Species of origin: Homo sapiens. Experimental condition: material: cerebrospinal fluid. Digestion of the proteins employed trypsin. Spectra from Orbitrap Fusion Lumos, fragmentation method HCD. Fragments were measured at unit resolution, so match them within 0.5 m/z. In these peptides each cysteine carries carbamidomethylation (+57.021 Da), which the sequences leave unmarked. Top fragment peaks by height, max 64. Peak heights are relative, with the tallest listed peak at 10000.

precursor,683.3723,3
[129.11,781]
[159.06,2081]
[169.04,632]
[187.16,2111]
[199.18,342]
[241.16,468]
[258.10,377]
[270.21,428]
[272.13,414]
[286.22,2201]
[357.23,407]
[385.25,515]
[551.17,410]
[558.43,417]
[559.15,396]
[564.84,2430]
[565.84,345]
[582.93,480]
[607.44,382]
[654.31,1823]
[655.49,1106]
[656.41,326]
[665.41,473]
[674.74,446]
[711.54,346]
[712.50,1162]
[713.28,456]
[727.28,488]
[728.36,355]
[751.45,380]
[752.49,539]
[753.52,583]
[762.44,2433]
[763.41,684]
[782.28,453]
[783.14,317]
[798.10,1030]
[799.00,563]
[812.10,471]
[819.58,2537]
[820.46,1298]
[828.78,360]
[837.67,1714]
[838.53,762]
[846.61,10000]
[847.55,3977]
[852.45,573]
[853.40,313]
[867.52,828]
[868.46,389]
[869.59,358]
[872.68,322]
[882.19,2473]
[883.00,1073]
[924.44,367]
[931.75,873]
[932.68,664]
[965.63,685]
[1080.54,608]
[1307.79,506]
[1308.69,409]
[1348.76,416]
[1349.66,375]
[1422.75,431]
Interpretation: SVVAPATDGGLN[+0.9840]LTSTFLRK, highly likely
Molecular formula: C90H150N24O30; Theoretical neutral mass: 2047.0950 Da; Source protein: Prostaglandin-H2 D-isomerase (PTGDS, P41222); Protein positions: 67-86; Protein's organism: Homo sapiens
Ions assigned: 751.45 = y6+ | 852.45 = y7+ +T | 965.63 = y8+ +L | 1080.54 = y9+ +N[+0.9840] | 1307.79 = y12+ +GGL | 654.31 = y12++ | 1422.75 = y13+ +D | 762.44 = y14++ +T | 798.10 = y15++ +A | 846.61 = y16++ +P | 564.84 = y16+++ | 882.19 = y17++ +A | 931.75 = y18++ +V | 187.16 = b2+ +SV | 286.22 = b3+ +V | 357.23 = b4+ +A | 129.11 = y1-H2O+ | 753.52 = y14-H2O++ | 837.67 = y16-H2O++ | 169.04 = b2-H2O+ | 159.06 = a2+ | 853.40 = y7+ M+1 | 1308.69 = y12+ M+1